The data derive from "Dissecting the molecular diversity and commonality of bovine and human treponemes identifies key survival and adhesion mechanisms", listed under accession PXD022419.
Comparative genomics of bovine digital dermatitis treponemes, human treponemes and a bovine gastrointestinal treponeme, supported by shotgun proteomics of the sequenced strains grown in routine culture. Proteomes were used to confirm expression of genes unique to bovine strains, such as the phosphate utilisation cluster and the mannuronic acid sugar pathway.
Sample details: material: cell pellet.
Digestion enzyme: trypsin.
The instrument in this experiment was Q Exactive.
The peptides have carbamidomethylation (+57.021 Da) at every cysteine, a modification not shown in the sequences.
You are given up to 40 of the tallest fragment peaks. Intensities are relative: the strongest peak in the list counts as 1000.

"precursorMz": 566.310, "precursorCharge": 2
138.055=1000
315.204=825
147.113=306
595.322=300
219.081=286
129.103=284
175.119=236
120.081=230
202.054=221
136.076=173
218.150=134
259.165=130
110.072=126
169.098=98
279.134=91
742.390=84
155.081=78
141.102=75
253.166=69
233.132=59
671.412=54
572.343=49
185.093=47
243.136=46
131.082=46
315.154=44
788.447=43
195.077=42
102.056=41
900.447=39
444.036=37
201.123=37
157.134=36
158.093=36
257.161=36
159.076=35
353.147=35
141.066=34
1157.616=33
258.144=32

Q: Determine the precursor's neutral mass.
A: (m/z − 1.00728) × 2 = 1130.605 Da.

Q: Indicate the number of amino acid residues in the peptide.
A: Length: 11 residues.

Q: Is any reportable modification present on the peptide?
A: Yes, this peptide has oxidation on M2.

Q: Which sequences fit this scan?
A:
1. AM(ox)LEVSGIPAK, probability 99%

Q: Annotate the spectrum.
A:
102.056  immonium E
129.103  y1-H2O
147.113  y1
155.081  b2-CH4SO
201.123  y2-NH3
218.150  y2
219.081  b2
258.144  int. SGI
315.204  y3
572.343  y6
671.412  y7

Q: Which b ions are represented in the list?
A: b2.

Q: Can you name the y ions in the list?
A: y1, y2, y3, y6 and y7.